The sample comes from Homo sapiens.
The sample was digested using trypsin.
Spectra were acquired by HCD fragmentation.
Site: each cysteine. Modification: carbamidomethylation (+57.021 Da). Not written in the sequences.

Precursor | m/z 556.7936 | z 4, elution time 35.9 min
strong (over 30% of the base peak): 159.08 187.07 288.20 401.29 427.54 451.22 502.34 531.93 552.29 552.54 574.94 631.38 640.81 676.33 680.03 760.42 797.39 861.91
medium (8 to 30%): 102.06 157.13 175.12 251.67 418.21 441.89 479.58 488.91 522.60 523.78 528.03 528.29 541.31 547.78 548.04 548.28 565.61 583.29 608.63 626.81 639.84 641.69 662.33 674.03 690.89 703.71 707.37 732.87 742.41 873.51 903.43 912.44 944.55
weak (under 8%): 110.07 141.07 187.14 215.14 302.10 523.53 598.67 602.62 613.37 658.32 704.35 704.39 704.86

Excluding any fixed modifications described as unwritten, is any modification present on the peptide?
No modification to report.

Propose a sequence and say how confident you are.
DADEREKWIHALEETILR
P(correct): 99%
Alternative assignments: none in contention

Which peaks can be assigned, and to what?
102.06 = immonium E, 110.07 = immonium H, 159.08 = a2, 175.12 = y1, 187.07 = b2, 187.14 = TI-CO internal, 215.14 = TI internal, 251.67 = y4++, 288.20 = y2, 302.10 = b3, 401.29 = y3, 427.54 = b10+++, 451.22 = b11+++, 488.91 = b12+++, 502.34 = y4, 528.03 = y17++++, 528.29 = y17++++ isotope, 531.93 = b13+++, 541.31 = y9++, 552.29 = precursor-H2O++++, 552.54 = precursor-NH3++++, 574.94 = b14+++, 598.67 = y14+++, 608.63 = b15+++, 613.37 = y5-H2O, 631.38 = y5, 640.81 = b10++, 641.69 = y15+++, 676.33 = b11++, 680.03 = y16+++, 690.89 = y11++, 703.71 = y17+++, 732.87 = b12++, 742.41 = y6-H2O, 760.42 = y6, 797.39 = b13++, 861.91 = b14++, 873.51 = y7, 903.43 = b15-H2O++, 912.44 = b15++, 944.55 = y8